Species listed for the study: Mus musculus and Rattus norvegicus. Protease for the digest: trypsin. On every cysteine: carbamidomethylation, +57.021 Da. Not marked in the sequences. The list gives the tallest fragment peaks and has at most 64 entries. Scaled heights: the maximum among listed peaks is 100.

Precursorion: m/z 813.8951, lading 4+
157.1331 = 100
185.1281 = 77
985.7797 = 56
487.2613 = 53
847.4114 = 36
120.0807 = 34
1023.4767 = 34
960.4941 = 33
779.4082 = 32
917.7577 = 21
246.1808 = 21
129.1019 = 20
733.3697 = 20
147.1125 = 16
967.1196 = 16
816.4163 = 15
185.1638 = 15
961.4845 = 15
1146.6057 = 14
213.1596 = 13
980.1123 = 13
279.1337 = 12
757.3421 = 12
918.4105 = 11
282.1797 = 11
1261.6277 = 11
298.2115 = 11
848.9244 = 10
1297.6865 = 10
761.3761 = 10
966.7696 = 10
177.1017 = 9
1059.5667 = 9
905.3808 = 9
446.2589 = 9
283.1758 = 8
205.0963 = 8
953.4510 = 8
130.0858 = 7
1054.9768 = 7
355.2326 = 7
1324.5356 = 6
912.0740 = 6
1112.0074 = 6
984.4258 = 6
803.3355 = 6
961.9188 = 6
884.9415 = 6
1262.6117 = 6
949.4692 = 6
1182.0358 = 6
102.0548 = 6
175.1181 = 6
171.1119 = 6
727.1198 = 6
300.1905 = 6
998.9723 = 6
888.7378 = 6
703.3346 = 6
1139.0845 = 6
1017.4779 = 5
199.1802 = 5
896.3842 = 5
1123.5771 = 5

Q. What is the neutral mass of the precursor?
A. Computed: 3251.551 Da. Method: (m/z − 1.00728) × 4.

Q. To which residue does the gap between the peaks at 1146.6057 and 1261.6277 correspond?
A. That is a gap of 115.0220, so it matches aspartate (D) (residue mass 115.0269).

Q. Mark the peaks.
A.
* 102.0548 = E immonium
* 120.0807 = F immonium
* 129.1019 = y1-H2O
* 130.0858 = y1-NH3
* 147.1125 = y1
* 157.1331 = a2
* 171.1119 = int LG
* 177.1017 = int GF-CO
* 185.1281 = b2
* 185.1638 = int VI-CO
* 205.0963 = int GF
* 213.1596 = int VI
* 246.1808 = y2
* 282.1797 = int SVI-H2O
* 298.2115 = b3
* 300.1905 = int SVI
* 355.2326 = b4
* 446.2589 = y4
* 733.3697 = y7
* 816.4163 = y15++
* 847.4114 = y8
* 888.7378 = y24+++
* 917.7577 = y25+++
* 960.4941 = y9
* 961.4845 = y9 isotope
* 966.7696 = y26+++
* 967.1196 = y26+++ isotope
* 985.7797 = y27+++
* 1023.4767 = y28+++
* 1059.5667 = y10
* 1146.6057 = y11
* 1182.0358 = y21++
* 1261.6277 = y12
* 1262.6117 = y12 isotope

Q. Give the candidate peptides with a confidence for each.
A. ALLGFSSDVTDREDDKNQDSVINGTEAEVK 0.99

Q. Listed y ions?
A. y1, y2, y4, y7, y8, y9, y10, y11, y12, y15, y21, y24, y25, y26, y27 and y28.

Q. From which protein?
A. Striatin (Strn, O55106, Mus musculus), residues 185 to 214; the same sequence is also encoded elsewhere (other genes: 2).